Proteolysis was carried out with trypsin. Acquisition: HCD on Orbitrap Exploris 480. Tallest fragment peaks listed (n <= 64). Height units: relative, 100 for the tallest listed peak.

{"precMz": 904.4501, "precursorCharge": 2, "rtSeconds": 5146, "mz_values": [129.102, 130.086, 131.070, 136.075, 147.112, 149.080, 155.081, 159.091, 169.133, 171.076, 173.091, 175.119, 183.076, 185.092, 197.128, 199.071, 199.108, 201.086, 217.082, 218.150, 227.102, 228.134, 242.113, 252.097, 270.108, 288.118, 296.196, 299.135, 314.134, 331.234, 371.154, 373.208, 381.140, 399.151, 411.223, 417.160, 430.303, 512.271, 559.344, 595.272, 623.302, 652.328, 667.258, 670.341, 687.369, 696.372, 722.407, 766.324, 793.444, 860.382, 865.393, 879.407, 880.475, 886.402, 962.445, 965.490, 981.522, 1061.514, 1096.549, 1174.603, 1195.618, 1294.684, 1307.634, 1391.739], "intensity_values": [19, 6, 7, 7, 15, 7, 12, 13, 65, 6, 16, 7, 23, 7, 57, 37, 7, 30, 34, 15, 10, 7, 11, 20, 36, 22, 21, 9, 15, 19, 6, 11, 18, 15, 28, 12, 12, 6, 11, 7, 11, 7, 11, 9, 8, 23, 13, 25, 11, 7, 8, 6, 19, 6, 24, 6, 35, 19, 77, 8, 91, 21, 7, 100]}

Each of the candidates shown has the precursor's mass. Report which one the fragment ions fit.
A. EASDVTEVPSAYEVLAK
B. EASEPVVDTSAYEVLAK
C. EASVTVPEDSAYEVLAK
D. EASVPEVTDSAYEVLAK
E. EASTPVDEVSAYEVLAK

Candidate B.

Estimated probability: 0.99
Fragment assignments:
y1-H2O 129.10
y1-NH3 130.09
Y immonium 136.08
y1 147.11
int(PV-CO) 169.13
a2 173.09
b2-H2O 183.08
int(PV) 197.13
int(SE-H2O) 199.07
int(EP-CO) 199.11
b2 201.09
int(SE) 217.08
y2 218.15
int(EP) 227.10
b3-H2O 270.11
b3 288.12
int(PVV) 296.20
int(SEP) 314.13
y3 331.23
b4-H2O 399.15
int(PVVD) 411.22
b4 417.16
y4 430.30
int(PVVDT) 512.27
y5 559.34
b6-H2O 595.27
y13-H2O++ 687.37
y13++ 696.37
y6 722.41
y7 793.44
y8 880.48
y9 981.52
y10 1096.55
y11 1195.62
y12 1294.68
y13 1391.74